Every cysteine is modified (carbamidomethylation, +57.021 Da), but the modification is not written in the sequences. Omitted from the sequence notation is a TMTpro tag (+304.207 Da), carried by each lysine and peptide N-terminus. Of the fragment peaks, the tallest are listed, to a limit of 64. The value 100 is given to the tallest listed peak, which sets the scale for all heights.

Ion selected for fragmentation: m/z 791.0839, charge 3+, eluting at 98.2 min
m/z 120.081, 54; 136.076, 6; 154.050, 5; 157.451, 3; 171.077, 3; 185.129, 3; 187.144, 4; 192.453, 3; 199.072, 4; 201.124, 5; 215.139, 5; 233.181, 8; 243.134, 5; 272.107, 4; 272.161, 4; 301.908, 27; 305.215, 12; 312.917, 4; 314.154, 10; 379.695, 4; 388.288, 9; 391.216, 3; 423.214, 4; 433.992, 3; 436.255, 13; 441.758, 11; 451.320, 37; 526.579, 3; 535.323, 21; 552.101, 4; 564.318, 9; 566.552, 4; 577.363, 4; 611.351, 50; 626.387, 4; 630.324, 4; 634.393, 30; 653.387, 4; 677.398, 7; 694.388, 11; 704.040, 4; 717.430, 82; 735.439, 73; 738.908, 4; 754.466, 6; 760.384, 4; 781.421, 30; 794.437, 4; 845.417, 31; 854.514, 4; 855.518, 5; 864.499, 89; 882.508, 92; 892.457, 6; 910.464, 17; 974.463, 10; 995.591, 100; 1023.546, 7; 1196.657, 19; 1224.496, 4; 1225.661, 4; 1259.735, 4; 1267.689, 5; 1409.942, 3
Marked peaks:
451.320: y1
611.351: y2
379.695: y3++
845.417: y4
423.214: y4++
974.463: y5
436.255: b1
535.323: b2
634.393: b3
735.439: b4
882.508: b5
995.591: b6
694.388: y3-CH4SO
781.421: y4-CH4SO
391.216: y4-CH4SO++
910.464: y5-CH4SO
1023.546: y6-CH4SO
717.430: b4-H2O
864.499: b5-H2O
854.514: a5
185.129: int AL
201.124: int VT
215.139: int LE-CO
243.134: int LE
272.161: int SAL
120.081: Imm-F
305.215: tag ion
855.518: a5 isotope
Putative IDs:
* MVVTFLMSALESM(ox)CK (0.99)
PTMs: oxidation on M13
Mass error: -0.7 ppm
Bonds covered: 11 of 14
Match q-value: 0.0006
Neutral mass: 2370.230 Da

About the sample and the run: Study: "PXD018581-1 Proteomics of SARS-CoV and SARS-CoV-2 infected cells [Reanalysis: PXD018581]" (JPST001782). H1299 cells infected with SARS-CoV or SARS-CoV-2 or uninfected; TMT-labelled proteome and phosphopeptide-enriched samples analysed on a Q Exactive HF-X; reanalysed with MaxQuant. Sample details: organism: Homo sapiens; strain: H1299; material: cells. Proteolytic enzyme: trypsin. The instrument in this experiment was Q Exactive HF-X.